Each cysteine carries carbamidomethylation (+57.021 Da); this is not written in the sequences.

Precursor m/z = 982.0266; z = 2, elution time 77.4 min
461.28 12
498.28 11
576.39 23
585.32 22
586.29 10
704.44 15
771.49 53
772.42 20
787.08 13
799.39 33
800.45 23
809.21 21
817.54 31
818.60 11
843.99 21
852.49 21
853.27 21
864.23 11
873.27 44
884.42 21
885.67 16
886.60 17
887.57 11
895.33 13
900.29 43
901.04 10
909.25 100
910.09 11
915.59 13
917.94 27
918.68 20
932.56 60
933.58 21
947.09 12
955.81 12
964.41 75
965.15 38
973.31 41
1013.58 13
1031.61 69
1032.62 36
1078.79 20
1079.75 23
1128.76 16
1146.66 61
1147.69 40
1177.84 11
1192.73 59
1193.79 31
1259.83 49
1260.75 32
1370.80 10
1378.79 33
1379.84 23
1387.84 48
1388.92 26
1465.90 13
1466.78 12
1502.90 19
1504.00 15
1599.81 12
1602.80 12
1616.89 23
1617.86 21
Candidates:
* AFKNDKIDFIWSHTLK, 0.99
Chemical formula: C93H139N23O24; Theoretical neutral mass: 1962.0363 Da; Error: +1.2 ppm; Share of listed intensity explained: 71%; Neutral mass: 1962.039 Da; Order not shown by the fragments: A1-F2
Ions assigned: y4 498.28, y5 585.32, y6 771.49, y8 1031.61, y9 1146.66, y10 1259.83, y11 1387.84, y12 1502.90, y13 1616.89, y13(2+) 809.21, y14(2+) 873.27, b4 461.28, b5 576.39, b6 704.44, b7 817.54, b8 932.56, b9 1079.75, b10 1192.73, b11 1378.79, b12 1465.90, b13 1602.80, b14(2+) 852.49, b15(2+) 909.25, y8-H2O 1013.58, y11-NH3 1370.80, y14-H2O(2+) 864.23, b8-NH3 915.59, precursor-H2O(2+) 973.31, y5 isotope 586.29, y6 isotope 772.42, b7 isotope 818.60, b8 isotope 933.58, y8 isotope 1032.62, y9 isotope 1147.69, b10 isotope 1193.79, y10 isotope 1260.75, b11 isotope 1379.84, y11 isotope 1388.92, b12 isotope 1466.78, y12 isotope 1504.00, y13 isotope 1617.86

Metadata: Organism: Staphylococcus aureus subsp. aureus str. Newman. Sample conditions: strain: Newman; material: cells; medium: chemically defined medium without methionine; treatment: methionine addition after methionine deprivation; dose: 10 mM methionine; time: 240 min after methionine addition; method: Orbitrap Elite, label-free. Peptides were produced with trypsin as the protease. MS2 fragmentation method: CID. Fragment tolerance: 0.5 m/z.